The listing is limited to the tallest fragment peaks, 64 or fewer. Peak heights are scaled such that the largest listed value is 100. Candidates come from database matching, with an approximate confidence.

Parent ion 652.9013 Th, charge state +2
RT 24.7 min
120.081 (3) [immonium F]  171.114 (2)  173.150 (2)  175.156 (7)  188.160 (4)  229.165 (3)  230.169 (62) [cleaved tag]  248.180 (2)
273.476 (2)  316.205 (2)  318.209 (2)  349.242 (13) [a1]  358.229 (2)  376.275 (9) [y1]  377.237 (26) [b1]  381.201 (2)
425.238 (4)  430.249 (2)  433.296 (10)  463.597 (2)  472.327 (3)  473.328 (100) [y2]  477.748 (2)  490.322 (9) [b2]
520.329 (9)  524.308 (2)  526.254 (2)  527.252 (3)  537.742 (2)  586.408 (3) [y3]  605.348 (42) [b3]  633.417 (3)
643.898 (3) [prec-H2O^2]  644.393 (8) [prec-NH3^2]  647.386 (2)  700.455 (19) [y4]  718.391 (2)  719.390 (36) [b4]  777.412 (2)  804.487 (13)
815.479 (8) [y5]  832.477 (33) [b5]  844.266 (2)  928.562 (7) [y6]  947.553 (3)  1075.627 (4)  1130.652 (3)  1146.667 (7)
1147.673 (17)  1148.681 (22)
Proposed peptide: [+229.1629]-FLDNIPK[+229.1629]
How sure: almost certain
Not ruled out: none found
Theoretical neutral mass: 1303.7906 Da
Bonds covered: 6 of 6
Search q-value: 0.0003
Measured neutral mass: 1303.788 Da
Residues the ladder does not order: none

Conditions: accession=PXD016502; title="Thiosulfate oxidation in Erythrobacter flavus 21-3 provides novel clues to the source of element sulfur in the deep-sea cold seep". Derived from Qipengyuania flava. Cells lysed in 8 M urea with sonication, reduced, alkylated and digested with trypsin; TMT labelled; high-pH reversed-phase fractionation into 18 fractions; nanoLC-MS/MS on a Q Exactive Plus with an EASY-nLC 1000. Recorded for this sample: strain: 21-3; genome: CP032228; material: cells; genotype: wild type; medium: 2216E marine broth in artificial seawater. Digestion: trypsin. Instrument = Q Exactive Plus; fragmentation = HCD.